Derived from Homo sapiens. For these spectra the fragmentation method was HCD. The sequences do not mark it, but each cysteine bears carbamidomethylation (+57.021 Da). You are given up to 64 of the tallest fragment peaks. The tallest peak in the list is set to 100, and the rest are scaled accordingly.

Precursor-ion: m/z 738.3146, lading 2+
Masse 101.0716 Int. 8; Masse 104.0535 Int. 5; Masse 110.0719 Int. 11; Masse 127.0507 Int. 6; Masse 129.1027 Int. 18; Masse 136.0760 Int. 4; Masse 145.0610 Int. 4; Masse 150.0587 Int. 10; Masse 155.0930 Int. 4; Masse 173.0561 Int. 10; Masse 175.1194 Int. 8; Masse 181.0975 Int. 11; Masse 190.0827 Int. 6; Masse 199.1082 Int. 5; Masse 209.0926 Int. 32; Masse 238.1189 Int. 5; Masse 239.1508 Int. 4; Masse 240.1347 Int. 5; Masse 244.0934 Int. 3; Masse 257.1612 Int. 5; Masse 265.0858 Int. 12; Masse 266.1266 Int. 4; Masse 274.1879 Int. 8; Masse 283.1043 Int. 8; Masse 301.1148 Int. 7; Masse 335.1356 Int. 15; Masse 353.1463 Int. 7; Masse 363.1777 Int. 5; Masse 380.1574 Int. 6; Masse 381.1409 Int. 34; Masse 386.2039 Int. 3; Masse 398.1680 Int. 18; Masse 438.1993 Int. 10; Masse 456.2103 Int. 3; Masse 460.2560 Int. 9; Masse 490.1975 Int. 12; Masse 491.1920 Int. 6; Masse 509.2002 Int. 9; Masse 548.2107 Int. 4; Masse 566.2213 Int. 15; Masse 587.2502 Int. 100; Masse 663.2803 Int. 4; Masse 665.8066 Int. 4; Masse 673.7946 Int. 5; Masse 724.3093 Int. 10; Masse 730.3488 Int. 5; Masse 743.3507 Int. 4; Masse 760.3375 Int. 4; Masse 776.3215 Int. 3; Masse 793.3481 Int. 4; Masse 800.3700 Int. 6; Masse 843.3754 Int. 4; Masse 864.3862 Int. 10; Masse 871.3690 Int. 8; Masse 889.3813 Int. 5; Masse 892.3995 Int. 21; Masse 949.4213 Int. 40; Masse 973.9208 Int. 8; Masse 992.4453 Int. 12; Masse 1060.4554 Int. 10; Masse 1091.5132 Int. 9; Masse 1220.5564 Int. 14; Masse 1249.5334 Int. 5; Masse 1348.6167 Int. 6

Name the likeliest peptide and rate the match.
EPGDQGPAHPPGADM
Est. probability: 99%
Runners-up: n/a

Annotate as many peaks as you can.
150.06 is y1; 265.09 is y2; 490.20 is y5; 587.25 is y6; 724.31 is y7; 892.40 is y9; 949.42 is y10; 1249.53 is y13; 673.79 is y14++; 889.38 is b9; 1060.46 is y11-NH3; 209.09 is b2-H2O; 381.14 is b4-H2O; 509.20 is b5-H2O; 566.22 is b6-H2O; 663.28 is b7-H2O; 871.37 is b9-H2O; 199.11 is a2; 145.06 is int(GD-CO); 173.06 is int(GD); 244.09 is int(DQ); 301.11 is int(GDQ); 363.18 is int(GPAH); 398.17 is int(PGDQ); 438.20 is int(PPGAD); 101.07 is imm. Q; 104.05 is imm. M; 110.07 is imm. H

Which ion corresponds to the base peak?
m/z 587.2502 is assigned as y6, that is, the last 6 residues (PPGADM), charge 1+.

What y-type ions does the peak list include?
y1, y2, y5, y6, y7, y9, y10, y13 and y14.

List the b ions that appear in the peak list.
b9.

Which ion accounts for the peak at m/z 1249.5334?
mz=1249.5334; ion=y13; description=the last 13 residues (GDQGPAHPPGADM), charge 1+